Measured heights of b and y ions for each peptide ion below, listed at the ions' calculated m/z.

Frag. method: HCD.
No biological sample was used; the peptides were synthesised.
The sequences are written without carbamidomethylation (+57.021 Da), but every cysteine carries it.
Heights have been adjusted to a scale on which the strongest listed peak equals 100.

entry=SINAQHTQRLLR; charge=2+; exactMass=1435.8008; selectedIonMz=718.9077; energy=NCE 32
(175.119 100)[y1] (201.123 20)[b2]
(288.203 10)[y2] (315.166 35)[b3]
(386.203 22)[b4] (401.287 18)[y3]
(462.280 12)[y7^2] (518.768 11)[b9^2]
(526.310 13)[y8^2] (557.388 5)[y4]
(561.828 21)[y9^2] (575.310 19)[b10^2]
(618.850 18)[y10^2] (631.852 22)[b11^2]
(651.321 9)[b6] (752.369 6)[b7]
(923.553 10)[y7] (1036.528 7)[b9]
(1149.612 6)[b10] (1262.696 47)[b11]

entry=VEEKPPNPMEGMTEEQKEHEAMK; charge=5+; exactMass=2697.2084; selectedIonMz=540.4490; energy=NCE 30
(147.113 49)[y1] (229.118 63)[b2]
(278.153 27)[y2] (349.190 24)[y3]
(397.706 8)[b7^2] (436.718 7)[y7^2]
(446.232 22)[b8^2] (511.752 9)[b9^2]
(565.269 13)[y9^2] (604.784 9)[b11^2]
(615.292 23)[y5] (629.790 36)[y10^2]
(635.611 45)[y16^3] (680.314 85)[y11^2]
(738.327 11)[y19^3] (744.334 11)[y6]
(774.345 86)[y13^2] (794.404 34)[b7]
(838.866 100)[y14^2] (872.429 11)[y7]
(904.387 42)[y15^2] (952.913 24)[y16^2]
(1129.531 9)[y9]

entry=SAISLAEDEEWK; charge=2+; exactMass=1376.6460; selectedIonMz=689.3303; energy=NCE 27
(147.113 8)[y1] (159.076 21)[b2]
(272.160 30)[b3] (333.192 17)[y2]
(359.193 23)[b4] (453.696 1)[y7^2]
(462.235 5)[y3] (472.277 7)[b5]
(510.238 4)[y8^2] (543.314 4)[b6]
(553.754 2)[y9^2] (591.277 9)[y4]
(610.296 10)[y10^2] (672.356 1)[b7]
(706.304 16)[y5] (787.383 1)[b8]
(835.347 39)[y6] (906.384 100)[y7]
(916.426 1)[b9] (1019.468 38)[y8]
(1045.468 1)[b10] (1106.500 99)[y9]
(1219.584 9)[y10] (1231.548 1)[b11]

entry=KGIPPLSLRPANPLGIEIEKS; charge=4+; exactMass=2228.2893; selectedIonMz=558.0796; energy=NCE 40
(106.050 3)[y1] (186.124 3)[b2]
(198.634 1)[b4^2] (234.145 15)[y2]
(247.160 1)[b5^2] (299.208 21)[b3]
(363.187 7)[y3] (396.261 11)[b4]
(476.271 5)[y4] (481.811 2)[b9^2]
(493.313 2)[b5] (565.856 10)[b11^2]
(585.349 1)[b17^3] (605.314 8)[y5]
(606.397 2)[b6] (622.877 100)[b12^2]
(671.404 1)[b13^2] (693.429 1)[b7]
(718.398 2)[y6] (727.946 1)[b14^2]
(756.456 4)[b15^2] (775.420 17)[y7]
(888.504 1)[y8] (985.556 1)[y9]

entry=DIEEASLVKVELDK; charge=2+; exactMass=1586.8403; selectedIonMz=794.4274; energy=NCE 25
(147.113 23)[y1] (229.118 39)[b2]
(262.140 27)[y2] (358.161 32)[b3]
(375.224 23)[y3] (487.203 34)[b4]
(504.266 23)[y4] (515.811 4)[y9^2]
(551.329 19)[y10^2] (558.241 24)[b5]
(603.335 21)[y5] (615.851 36)[y11^2]
(645.273 14)[b6] (680.372 100)[y12^2]
(731.430 47)[y6] (736.914 34)[y13^2]
(758.357 12)[b7] (830.498 51)[y7]
(857.425 21)[b8] (943.582 31)[y8]
(1030.614 72)[y9] (1084.589 20)[b10]
(1101.651 51)[y10] (1213.631 21)[b11]
(1230.694 27)[y11] (1326.715 11)[b12]
(1359.737 23)[y12] (1441.742 17)[b13]

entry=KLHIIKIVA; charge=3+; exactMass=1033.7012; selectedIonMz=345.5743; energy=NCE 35
(189.123 66)[y2] (190.126 15)[b3^2]
(242.186 100)[b2] (246.668 1)[b4^2]
(302.207 10)[y3] (303.210 24)[b5^2]
(328.739 3)[y6^2] (367.258 14)[b6^2]
(379.245 68)[b3] (397.268 28)[y7^2]
(423.800 10)[b7^2] (430.302 39)[y4]
(453.810 9)[y8^2] (492.329 34)[b4]
(543.386 24)[y5] (605.413 39)[b5]
(656.471 4)[y6] (733.508 8)[b6]

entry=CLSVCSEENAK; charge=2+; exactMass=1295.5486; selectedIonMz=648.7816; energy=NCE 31
(147.113 9)[y1] (274.122 33)[b2]
(332.193 13)[y3] (361.154 32)[b3]
(419.174 5)[y7^2] (461.235 10)[y4]
(590.278 6)[y5] (677.310 29)[y6]
(837.341 74)[y7] (936.409 28)[y8]
(1023.441 100)[y9] (1136.525 6)[y10]

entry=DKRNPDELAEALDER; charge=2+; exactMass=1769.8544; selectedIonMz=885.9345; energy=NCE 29
(175.119 17)[y1] (304.162 86)[y2]
(400.230 6)[b3] (419.188 1)[y3]
(514.273 7)[b4] (520.262 1)[b9^2]
(584.783 1)[b10^2] (603.310 8)[y5]
(611.326 6)[b5] (620.302 1)[b11^2]
(726.353 16)[b6] (734.357 1)[b13^2]
(764.374 4)[y13^2] (803.389 3)[y7]
(828.421 100)[y14^2] (855.396 4)[b7]
(916.473 6)[y8] (1045.516 16)[y9]
(1168.559 5)[b10] (1239.596 1)[b11]
(1257.596 12)[y11] (1352.680 11)[b12]
(1371.639 8)[y12] (1467.707 28)[b13]
(1596.750 3)[b14]

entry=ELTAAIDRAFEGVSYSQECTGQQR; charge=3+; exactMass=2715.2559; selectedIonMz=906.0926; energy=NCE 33
(175.119 35)[y1] (243.134 32)[b2]
(303.178 29)[y2] (344.182 14)[b3]
(415.219 7)[b4] (431.236 16)[y3]
(486.256 14)[b5] (488.258 62)[y4]
(589.305 55)[y5] (609.312 8)[b11^2]
(637.822 9)[b12^2] (749.336 95)[y6]
(750.331 34)[y13^2] (870.468 10)[b8]
(878.378 100)[y7] (941.505 13)[b9]
(1001.955 15)[y17^2] (1006.437 47)[y8]
(1059.469 18)[y18^2] (1088.573 16)[b10]
(1093.469 98)[y9] (1116.011 19)[y19^2]
(1143.521 6)[b21^2] (1151.530 23)[y20^2]
(1187.048 23)[y21^2] (1217.616 28)[b11]
(1237.572 50)[y22^2] (1274.638 41)[b12]
(1343.564 59)[y11] (1373.706 30)[b13]
(1460.738 22)[b14] (1623.801 8)[b15]